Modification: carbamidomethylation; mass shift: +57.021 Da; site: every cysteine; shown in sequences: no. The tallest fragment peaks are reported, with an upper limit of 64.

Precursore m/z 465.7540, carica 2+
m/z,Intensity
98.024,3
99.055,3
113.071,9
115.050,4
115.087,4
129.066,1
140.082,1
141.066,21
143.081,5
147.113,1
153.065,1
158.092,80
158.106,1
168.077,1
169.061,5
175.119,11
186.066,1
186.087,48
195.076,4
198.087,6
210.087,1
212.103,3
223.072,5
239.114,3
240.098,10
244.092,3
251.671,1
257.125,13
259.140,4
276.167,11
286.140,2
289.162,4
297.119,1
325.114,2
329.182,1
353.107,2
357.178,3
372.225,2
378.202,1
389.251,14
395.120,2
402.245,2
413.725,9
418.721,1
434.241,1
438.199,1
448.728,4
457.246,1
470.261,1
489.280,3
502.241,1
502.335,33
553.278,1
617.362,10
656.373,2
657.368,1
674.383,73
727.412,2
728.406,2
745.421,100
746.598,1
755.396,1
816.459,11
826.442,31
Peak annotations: 175.119 [y1] | 276.167 [y2] | 389.251 [y3] | 502.335 [y4] | 251.671 [y4²⁺] | 617.362 [y5] | 674.383 [y6] | 745.421 [y7] | 816.459 [y8] | 186.087 [b2] | 257.125 [b3] | 259.140 [y2-NH3] | 372.225 [y3-NH3] | 656.373 [y6-H2O] | 329.182 [y6-NH3²⁺] | 727.412 [y7-H2O] | 168.077 [b2-H2O] | 169.061 [b2-NH3] | 239.114 [b3-H2O] | 240.098 [b3-NH3] | 297.119 [b4-NH3] | 158.092 [a2] | 115.087 [int(AA-CO)] | 129.066 [int(AG)] | 143.081 [int(AA)] | 244.092 [int(AGD)] | 286.140 [int(GDL)] | 357.178 [int(AGDL)]
Leading candidate: NAAGDLITR [secure, 99%]
Elemental formula: C38H67N13O14
Calculated mass: 929.4930 Da
Explained intensity: 77%
Source protein: Eukaryotic initiation factor 4A (RvY_12349, A0A1D1VJ68)
Protein positions: 22-30
Taxon: Ramazzottius varieornatus
Precursor neutral mass: 929.493 Da

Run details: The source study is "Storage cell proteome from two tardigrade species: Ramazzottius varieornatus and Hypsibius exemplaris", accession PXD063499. Species in the dataset: Ramazzottius varieornatus and Hypsibius exemplaris. Sample conditions: material: storage cells; treatment: starved 48 h. The digest was prepared with trypsin. Note that the data were acquired on Orbitrap Exploris 480 with HCD fragmentation.